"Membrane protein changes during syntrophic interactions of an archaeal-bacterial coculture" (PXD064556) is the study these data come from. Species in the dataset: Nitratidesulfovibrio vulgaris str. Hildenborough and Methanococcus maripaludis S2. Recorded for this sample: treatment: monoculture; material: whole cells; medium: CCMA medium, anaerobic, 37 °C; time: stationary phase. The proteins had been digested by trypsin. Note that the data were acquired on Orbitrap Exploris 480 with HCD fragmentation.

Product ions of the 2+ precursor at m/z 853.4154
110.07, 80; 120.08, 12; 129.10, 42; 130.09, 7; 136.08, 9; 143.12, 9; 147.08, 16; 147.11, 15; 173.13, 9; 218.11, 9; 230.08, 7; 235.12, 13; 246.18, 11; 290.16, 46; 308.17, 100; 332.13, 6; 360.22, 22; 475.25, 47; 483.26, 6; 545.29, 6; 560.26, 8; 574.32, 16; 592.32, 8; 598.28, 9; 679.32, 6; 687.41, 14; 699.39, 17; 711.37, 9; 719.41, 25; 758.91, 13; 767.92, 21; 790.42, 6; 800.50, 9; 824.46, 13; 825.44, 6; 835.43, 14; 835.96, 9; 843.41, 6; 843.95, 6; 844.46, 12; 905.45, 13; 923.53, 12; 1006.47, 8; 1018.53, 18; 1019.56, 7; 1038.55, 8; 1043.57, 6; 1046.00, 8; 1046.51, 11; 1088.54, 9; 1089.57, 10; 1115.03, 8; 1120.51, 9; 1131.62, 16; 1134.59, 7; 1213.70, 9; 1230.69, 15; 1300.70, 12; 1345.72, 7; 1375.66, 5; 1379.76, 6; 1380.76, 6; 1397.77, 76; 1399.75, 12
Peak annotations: 136.08 -> Imm-Y; 147.08 -> y1; 218.11 -> y2; 560.26 -> b5; 679.32 -> b12-H2O(2+); 843.41 -> b7; 1006.47 -> b8; 1120.51 -> b9; 1375.66 -> b12
Proposed peptide: KSENTPWYNGPTLAQ
Conf.: 80%
Close rivals: -